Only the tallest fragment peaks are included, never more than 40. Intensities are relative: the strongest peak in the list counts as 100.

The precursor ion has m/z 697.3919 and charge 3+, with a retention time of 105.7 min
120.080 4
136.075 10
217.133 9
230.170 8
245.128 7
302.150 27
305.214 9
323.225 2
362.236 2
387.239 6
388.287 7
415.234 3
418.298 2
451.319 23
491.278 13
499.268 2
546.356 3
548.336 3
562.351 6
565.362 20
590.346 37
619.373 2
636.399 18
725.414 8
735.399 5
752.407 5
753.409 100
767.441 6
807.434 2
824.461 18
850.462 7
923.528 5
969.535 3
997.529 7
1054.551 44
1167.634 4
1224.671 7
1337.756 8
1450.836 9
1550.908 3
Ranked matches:
- [TMTpro]-GEVYPFGIVGMANK[TMTpro] (confidence 99%)
Modifications: a TMTpro tag on the N-terminus and a TMTpro tag on K14; Chemical formula: C84[13C]14H154N18[15N]4O25S; Theoretical neutral mass: 2089.1527 Da; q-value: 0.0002; Protein match: Cold shock domain-containing protein E1 (Csde1, Q91W50); Protein positions: 629-642; Species: Mus musculus; Order not fixed by the main ion series: none
Annotation:
120.080 4 F immonium
136.075 10 Y immonium
217.133 9 int(PF-CO)
230.170 8 ?
245.128 7 int(PF)
302.150 27 int(PFG)
305.214 9 intact tag
323.225 2 ?
362.236 2 b1
387.239 6 ?
388.287 7 ?
415.234 3 int(PFGI)
418.298 2 ?
451.319 23 y1
491.278 13 b2
499.268 2 ?
546.356 3 ?
548.336 3 y2-NH3
562.351 6 a3
565.362 20 y2
590.346 37 b3
619.373 2 y3-NH3
636.399 18 y3
725.414 8 a4
735.399 5 b4-H2O
752.407 5 ?
753.409 100 b4
767.441 6 y4
807.434 2 y5-NH3
824.461 18 y5
850.462 7 b5
923.528 5 y6
969.535 3 a6
997.529 7 b6
1054.551 44 b7
1167.634 4 b8
1224.671 7 ?
1337.756 8 y10
1450.836 9 ?
1550.908 3 ?

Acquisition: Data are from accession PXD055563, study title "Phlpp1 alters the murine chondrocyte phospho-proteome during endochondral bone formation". The sample was prepared from Mus musculus. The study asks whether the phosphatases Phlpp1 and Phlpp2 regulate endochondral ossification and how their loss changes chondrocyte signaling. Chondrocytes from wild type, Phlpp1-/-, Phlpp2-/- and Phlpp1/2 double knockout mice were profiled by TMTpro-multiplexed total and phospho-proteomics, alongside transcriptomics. Experimental condition: material: chondrocytes; extract: total protein (unenriched); fraction: 03. For digestion, trypsin was used. The peptides were measured on Orbitrap Fusion Lumos.